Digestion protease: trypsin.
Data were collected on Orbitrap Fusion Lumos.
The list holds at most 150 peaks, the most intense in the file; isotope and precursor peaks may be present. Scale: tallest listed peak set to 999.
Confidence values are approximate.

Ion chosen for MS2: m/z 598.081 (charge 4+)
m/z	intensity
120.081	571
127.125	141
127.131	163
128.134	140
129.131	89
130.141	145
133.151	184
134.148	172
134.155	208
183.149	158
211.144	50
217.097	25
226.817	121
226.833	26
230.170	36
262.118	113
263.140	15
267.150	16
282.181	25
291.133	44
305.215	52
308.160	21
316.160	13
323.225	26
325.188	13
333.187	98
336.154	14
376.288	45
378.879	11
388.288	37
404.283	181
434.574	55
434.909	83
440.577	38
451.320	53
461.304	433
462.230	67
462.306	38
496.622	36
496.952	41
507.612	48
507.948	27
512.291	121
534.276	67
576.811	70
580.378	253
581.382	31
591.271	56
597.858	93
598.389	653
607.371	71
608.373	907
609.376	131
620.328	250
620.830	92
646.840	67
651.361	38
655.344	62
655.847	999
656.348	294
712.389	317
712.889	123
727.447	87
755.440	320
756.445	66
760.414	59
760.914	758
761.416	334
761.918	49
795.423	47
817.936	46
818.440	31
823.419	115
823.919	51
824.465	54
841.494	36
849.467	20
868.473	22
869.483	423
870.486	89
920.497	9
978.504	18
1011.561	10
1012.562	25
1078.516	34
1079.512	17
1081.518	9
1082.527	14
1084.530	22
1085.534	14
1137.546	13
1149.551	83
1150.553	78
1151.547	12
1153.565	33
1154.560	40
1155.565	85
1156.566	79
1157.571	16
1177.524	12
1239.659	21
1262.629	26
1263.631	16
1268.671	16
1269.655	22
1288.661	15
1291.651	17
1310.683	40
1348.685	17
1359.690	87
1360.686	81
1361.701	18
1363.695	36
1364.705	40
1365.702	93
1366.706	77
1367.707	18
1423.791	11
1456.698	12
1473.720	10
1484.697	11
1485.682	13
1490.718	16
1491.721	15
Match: [TMTpro]-VGFFNPIASEK[TMTpro]EEGTR - secure
Chemical formula: C95[13C]14H171N23[15N]4O32
Monoisotopic mass: 2388.2935 Da
Share of listed intensity explained: 73%
Cleavages seen: 13 of 15
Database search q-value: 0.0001
Precursor neutral mass: 2388.295 Da
Matched peaks:
  120.081 immonium F
  127.125 reporter ion
  127.131 reporter ion
  128.134 reporter ion
  129.131 reporter ion
  130.141 reporter ion
  133.151 reporter ion
  134.148 reporter ion
  134.155 reporter ion
  183.149 int(PI-CO)
  211.144 int(PI)
  262.118 int(FN)
  282.181 int(PIA)
  305.215 tag ion
  316.160 y3-NH3
  325.188 int(NPI)
  333.187 y3
  376.288 a1
  404.283 b1
  461.304 b2
  462.230 y4
  462.306 b2 isotope
  507.612 y11³⁺
  507.948 y11³⁺ isotope
  512.291 y6²⁺
  576.811 y7²⁺
  580.378 a3
  581.382 a3 isotope
  591.271 y5
  608.373 b3
  609.376 b3 isotope
  620.328 y8²⁺
  620.830 y8²⁺ isotope
  646.840 y9-H2O²⁺
  655.847 y9²⁺
  656.348 y9²⁺ isotope
  712.389 y10²⁺
  712.889 y10²⁺ isotope
  727.447 a4
  755.440 b4
  756.445 b4 isotope
  760.914 y11²⁺
  761.416 y11²⁺ isotope
  761.918 y11²⁺ 2nd isotope
  817.936 y12²⁺
  818.440 y12²⁺ isotope
  841.494 a5
  869.483 b5
  870.486 b5 isotope
  1239.659 y8
  1310.683 y9